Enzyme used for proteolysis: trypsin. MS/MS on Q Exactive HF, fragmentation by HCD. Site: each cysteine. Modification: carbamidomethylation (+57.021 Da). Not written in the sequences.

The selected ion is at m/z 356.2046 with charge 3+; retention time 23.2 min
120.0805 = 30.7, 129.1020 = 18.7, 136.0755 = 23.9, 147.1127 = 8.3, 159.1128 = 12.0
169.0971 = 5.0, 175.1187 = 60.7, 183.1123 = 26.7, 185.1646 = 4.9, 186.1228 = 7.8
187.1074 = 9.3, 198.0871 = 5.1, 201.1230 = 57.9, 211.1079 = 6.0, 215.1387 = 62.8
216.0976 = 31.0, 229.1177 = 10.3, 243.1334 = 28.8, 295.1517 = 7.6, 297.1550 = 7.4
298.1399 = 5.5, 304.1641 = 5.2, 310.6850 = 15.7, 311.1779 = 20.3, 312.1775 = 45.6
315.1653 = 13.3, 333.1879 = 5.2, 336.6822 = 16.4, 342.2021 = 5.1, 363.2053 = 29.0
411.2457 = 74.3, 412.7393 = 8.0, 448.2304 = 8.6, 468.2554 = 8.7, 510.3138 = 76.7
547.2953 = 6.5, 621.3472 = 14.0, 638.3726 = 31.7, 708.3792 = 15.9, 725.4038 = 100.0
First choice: LEVSQVVHR (very high, 99%)
Monoisotopic mass: 1065.5931 Da
Matched intensity: 80%
Bonds covered: 7 of 8
Order not fixed by the main ion series: L1-E2
Labelled peaks:
120.0805 = 30.7 unknown, 129.1020 = 18.7 unknown, 136.0755 = 23.9 unknown, 147.1127 = 8.3 unknown, 159.1128 = 12.0 int. VS-28
169.0971 = 5.0 int. VS-18, 175.1187 = 60.7 y1, 183.1123 = 26.7 unknown, 185.1646 = 4.9 unknown, 186.1228 = 7.8 unknown
187.1074 = 9.3 int. VS, 198.0871 = 5.1 int. SQ-18, 201.1230 = 57.9 int. EV-28, 211.1079 = 6.0 int. EV-18, 215.1387 = 62.8 a2
216.0976 = 31.0 int. SQ, 229.1177 = 10.3 int. EV, 243.1334 = 28.8 b2, 295.1517 = 7.6 y2-17, 297.1550 = 7.4 int. VSQ-18
298.1399 = 5.5 unknown, 304.1641 = 5.2 unknown, 310.6850 = 15.7 unknown, 311.1779 = 20.3 y5-17^2, 312.1775 = 45.6 y2
315.1653 = 13.3 int. VSQ, 333.1879 = 5.2 unknown, 336.6822 = 16.4 unknown, 342.2021 = 5.1 b3, 363.2053 = 29.0 y6^2
411.2457 = 74.3 y3, 412.7393 = 8.0 y7^2, 448.2304 = 8.6 unknown, 468.2554 = 8.7 y8-18^2, 510.3138 = 76.7 y4
547.2953 = 6.5 unknown, 621.3472 = 14.0 y5-17, 638.3726 = 31.7 y5, 708.3792 = 15.9 y6-17, 725.4038 = 100.0 y6